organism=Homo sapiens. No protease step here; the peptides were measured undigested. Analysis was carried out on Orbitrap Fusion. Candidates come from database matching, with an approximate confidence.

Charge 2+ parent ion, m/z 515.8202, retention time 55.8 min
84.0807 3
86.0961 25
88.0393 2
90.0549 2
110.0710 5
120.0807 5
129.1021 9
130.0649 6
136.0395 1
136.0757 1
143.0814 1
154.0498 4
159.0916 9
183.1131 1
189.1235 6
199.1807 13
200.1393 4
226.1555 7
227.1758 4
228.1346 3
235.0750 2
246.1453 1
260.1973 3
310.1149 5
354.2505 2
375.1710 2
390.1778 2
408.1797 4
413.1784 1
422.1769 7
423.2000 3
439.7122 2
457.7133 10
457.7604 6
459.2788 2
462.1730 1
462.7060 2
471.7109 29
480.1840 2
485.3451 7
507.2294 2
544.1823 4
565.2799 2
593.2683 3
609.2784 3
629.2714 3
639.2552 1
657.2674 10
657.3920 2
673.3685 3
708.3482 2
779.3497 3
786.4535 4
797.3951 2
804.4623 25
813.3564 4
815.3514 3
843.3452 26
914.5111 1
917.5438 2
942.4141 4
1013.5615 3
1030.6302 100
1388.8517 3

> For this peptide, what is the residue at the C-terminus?
That is leucine or isoleucine (L/I).

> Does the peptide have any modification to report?
Negative.

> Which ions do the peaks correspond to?
260.1973 -> y2 +KL; 485.3451 -> y4 +PK; 657.3920 -> y6 +GD; 804.4623 -> y7 +F; 917.5438 -> y8 +I; 459.2788 -> y8++; 227.1758 -> b2 +LI; 786.4535 -> y7-H2O; 199.1807 -> a2; 1030.6302 -> precursor; 354.2505 -> int PKK; 84.0807 -> K-NH3 immonium; 86.0961 -> L/I immonium; 88.0393 -> D immonium; 120.0807 -> F immonium

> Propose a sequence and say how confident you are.
LIFGDPKKL [99%]
Further peaks fit a co-eluting peptide: SM(+15.99)GDHLWVA, charge 2, m/z 516.23; its peaks: 90.0549 -> y1; 189.1235 -> y2; 235.0750 -> b2; 544.1823 -> b5; 657.2674 -> b6; 797.3951 -> y7; 843.3452 -> b7; 942.4141 -> b8